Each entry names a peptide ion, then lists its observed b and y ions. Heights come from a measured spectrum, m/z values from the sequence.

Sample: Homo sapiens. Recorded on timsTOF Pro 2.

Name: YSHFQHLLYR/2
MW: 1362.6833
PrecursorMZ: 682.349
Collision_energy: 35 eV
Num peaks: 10
338.182 758 y2
388.162 999 b3
451.266 709 y3
535.230 644 b4
564.350 411 y4
663.289 346 b5
701.409 258 y5
829.468 685 y6
976.536 822 y7
1113.595 717 y8

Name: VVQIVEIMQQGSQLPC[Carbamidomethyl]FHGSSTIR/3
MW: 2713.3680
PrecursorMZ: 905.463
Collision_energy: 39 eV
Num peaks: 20
327.203 970 b3
440.287 438 b4
452.735 897 y8^2
476.283 292 y4
539.355 860 b5
581.277 569 y10^2
620.336 671 y6
637.819 912 y11^2
668.398 160 b6
773.875 933 y14^2
781.482 671 b7
837.904 912 y15^2
901.934 999 y16^2
912.522 518 b8
967.454 962 y17^2
1023.996 817 y18^2
1088.517 707 y19^2
1138.052 496 y20^2
1161.547 430 y10
1194.594 481 y21^2

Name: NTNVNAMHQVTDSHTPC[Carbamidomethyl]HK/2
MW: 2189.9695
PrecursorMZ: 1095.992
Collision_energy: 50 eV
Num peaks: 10
543.252 907 b5
614.289 897 b6
779.362 214 y6
866.394 540 y7
882.389 571 b8
981.421 979 y8
1082.468 999 y9
1181.537 387 y10
1325.590 958 b12
1446.654 235 y12

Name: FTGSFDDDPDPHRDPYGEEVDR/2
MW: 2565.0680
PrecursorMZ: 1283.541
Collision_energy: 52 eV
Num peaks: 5
290.146 69 y2
518.257 622 y4
964.437 361 y8
1097.406 999 b10
1469.677 592 y12

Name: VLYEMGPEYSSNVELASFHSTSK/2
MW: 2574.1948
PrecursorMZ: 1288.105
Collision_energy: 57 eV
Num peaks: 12
376.223 999 b3
422.225 672 y4
505.266 302 b4
559.283 426 y5
636.306 703 b5
793.384 654 y7
864.421 370 y8
1082.486 450 b9
1169.518 265 b10
1205.616 826 y11
1598.704 512 b14
1656.786 530 y15

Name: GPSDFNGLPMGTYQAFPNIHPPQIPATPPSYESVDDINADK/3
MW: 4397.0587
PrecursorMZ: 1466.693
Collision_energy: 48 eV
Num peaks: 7
560.304 157 y5
675.331 749 y6
788.357 749 b8
790.358 999 y7
1072.997 471 b20^2
1358.167 564 y25^2
1536.679 271 b15

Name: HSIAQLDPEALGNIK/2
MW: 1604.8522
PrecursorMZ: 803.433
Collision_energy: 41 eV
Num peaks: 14
225.098 777 b2
374.240 587 y3
431.261 583 y4
544.345 291 y5
615.382 305 y6
650.362 314 b6
765.389 486 b7
841.478 999 y8
862.442 486 b8
956.505 416 y9
991.484 356 b9
1062.521 606 b10
1069.589 287 y10
1175.605 130 b11

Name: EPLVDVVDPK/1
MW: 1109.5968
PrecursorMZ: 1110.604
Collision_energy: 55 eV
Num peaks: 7
439.255 567 b4
458.261 621 y4
557.329 374 y5
653.350 456 b6
752.419 210 b7
867.446 999 b8
981.562 197 y9

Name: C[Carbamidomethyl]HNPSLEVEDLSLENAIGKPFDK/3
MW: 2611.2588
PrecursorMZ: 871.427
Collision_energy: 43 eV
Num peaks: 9
298.097 819 b2
412.140 565 b3
506.261 515 y4
591.248 875 b10^2
691.377 496 y6
838.351 769 b7
875.499 999 y8
989.541 509 y9
1118.584 56 y10

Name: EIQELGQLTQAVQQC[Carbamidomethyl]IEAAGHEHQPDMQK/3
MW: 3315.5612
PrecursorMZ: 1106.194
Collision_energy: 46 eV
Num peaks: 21
371.193 442 b3
500.235 849 b4
613.319 678 b5
618.292 599 y5
670.341 792 b6
746.350 300 y6
795.870 835 y14^2
798.399 485 b7
875.885 571 y15^2
911.483 585 b8
1003.944 692 y17^2
1012.452 492 y8
1012.531 742 b9
1088.997 935 y19^2
1140.589 571 b10
1206.532 999 y10
1211.627 357 b11
1310.695 178 b12
1350.146 421 b24^2
1352.632 64 y24^2
1409.174 621 y25^2

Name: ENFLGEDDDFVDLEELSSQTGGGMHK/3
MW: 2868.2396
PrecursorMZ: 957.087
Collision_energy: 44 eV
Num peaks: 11
391.161 451 b3
415.212 644 y3
586.277 718 y6
616.290 999 y12^2
687.324 533 y7
917.936 747 y17^2
989.447 511 y10
1102.531 237 y11
1182.459 340 b10
1183.508 747 y22^2
1231.574 370 y12